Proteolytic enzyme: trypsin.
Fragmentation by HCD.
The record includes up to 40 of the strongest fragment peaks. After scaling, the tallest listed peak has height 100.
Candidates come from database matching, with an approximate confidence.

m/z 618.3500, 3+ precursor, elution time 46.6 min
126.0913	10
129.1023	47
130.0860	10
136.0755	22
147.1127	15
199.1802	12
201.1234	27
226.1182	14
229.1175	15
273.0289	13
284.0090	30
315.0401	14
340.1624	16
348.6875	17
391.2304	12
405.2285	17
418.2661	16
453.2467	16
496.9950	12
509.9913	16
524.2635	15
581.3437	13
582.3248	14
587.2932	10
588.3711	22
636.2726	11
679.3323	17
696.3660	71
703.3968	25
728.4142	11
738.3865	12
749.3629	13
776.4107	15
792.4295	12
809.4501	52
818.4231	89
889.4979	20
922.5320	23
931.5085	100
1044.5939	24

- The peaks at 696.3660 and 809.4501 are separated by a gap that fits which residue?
  The separation is 113.0841, consistent with leucine or isoleucine (L/I) at residue mass 113.0841.

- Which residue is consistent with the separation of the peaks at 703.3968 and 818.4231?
  Delta = 115.0263; match: asparagine (N) with deamidation (residue mass 115.0269).

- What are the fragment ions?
  y1 +K = 147.1127, y6 = 703.3968, y7 +N(+0.98) = 818.4231, y8 +I = 931.5085, y9 +L = 1044.5939, b2 +DL = 229.1175, b5 +KPQ = 582.3248, b6 +N = 696.3660, b6++ = 348.6875, b7 +L = 809.4501, b7++ = 405.2285, b8 +L = 922.5320, y1-H2O = 129.1023, y1-NH3 = 130.0860, b7-NH3 = 792.4295, a2 = 201.1234, int(PQ) = 226.1182, int(PQN) = 340.1624, int(PQNL) = 453.2467

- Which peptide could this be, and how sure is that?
  DLKPQNLLIN(+0.98)EKGELK - 0.99

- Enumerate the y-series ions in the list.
  y1, y6, y7, y8 and y9.